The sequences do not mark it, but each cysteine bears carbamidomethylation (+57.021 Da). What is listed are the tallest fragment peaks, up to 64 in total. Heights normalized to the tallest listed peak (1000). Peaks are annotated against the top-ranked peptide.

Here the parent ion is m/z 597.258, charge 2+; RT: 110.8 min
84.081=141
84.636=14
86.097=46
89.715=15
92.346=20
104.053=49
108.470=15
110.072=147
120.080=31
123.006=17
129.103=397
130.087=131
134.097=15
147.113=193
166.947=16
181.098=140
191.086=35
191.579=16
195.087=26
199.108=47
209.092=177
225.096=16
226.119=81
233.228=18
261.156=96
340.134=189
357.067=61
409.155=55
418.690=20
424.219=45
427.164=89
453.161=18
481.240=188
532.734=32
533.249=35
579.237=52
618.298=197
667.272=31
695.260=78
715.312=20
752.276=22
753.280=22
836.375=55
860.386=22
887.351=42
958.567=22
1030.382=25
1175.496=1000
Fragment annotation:
147.113  y1+
261.156  y2+
424.219  y3+
481.240  y4+
618.298  y5+
836.375  y7+
418.690  y7++
532.734  y9++
129.103  y1-H2O+
130.087  y1-NH3+
209.092  b2-H2O+
340.134  b3-H2O+
427.164  b4-H2O+
695.260  b6-H2O+
752.276  b7-H2O+
1030.382  b9-NH3+
199.108  a2+
195.087  int HG
84.081  immonium K-NH3
104.053  immonium M
110.072  immonium H
Putative IDs:
* EPMSMHGYNK, 0.99
Calculated mass: 1192.5005 Da
Share of listed intensity explained: 56%
Cleavages seen: 7 of 9
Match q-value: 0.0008
Protein: Transcription elongation factor GreA (greA, P64275)
Position in protein: 4-13
Taxon: Helicobacter pylori

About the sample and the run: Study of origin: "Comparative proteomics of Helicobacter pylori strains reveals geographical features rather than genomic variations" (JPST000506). Experimental condition: organism: Helicobacter pylori. Digestion of the proteins employed trypsin.